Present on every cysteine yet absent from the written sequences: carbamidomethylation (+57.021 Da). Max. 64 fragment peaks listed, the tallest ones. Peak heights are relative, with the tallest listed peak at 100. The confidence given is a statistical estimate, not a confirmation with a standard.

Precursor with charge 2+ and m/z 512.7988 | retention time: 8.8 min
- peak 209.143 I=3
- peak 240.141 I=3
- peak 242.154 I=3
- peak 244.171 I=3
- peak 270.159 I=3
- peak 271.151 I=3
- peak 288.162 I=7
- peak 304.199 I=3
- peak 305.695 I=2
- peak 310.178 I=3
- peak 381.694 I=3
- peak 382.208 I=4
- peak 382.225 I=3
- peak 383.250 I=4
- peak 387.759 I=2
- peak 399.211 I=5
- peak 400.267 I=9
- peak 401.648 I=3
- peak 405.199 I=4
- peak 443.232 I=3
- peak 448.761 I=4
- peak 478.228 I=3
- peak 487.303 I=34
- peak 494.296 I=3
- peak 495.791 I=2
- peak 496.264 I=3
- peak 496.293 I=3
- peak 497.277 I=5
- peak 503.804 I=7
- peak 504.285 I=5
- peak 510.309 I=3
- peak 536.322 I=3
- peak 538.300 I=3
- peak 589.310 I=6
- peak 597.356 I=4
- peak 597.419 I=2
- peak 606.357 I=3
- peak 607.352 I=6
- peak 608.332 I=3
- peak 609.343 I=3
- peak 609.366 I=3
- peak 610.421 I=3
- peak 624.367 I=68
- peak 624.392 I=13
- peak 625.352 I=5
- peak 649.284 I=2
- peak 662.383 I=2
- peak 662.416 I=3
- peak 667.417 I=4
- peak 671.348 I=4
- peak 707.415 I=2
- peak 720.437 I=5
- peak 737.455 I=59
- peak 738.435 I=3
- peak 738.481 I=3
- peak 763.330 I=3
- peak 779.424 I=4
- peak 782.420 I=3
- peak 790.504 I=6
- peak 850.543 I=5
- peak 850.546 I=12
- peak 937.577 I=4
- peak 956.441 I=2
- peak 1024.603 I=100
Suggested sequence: SSILHSRPK
Conf.: 50%
Runners-up: SSLLHSRPK, 50%
I/L variants: identical fragment masses.
Measured neutral mass: 1023.583 Da
Annotation (top candidate): 244.17 is y2, 288.16 is b3, 382.21 is b7-H2O++, 383.25 is y3-NH3, 400.27 is y3, 487.30 is y4, 503.80 is precursor-H2O++, 504.29 is precursor-NH3++, 510.31 is a5, 538.30 is b5, 606.36 is y5-H2O, 624.37 is y5, 737.46 is y6, 850.54 is y7, 937.58 is y8, 1024.60 is precursor

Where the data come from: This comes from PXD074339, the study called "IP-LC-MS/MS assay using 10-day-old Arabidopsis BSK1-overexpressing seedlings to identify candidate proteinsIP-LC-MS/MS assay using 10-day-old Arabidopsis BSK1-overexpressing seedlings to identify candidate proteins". Taxonomy: Arabidopsis thaliana. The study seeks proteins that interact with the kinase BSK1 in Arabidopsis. Protein digestion was performed with trypsin. Instrument: timsTOF Pro (fragmentation by CID).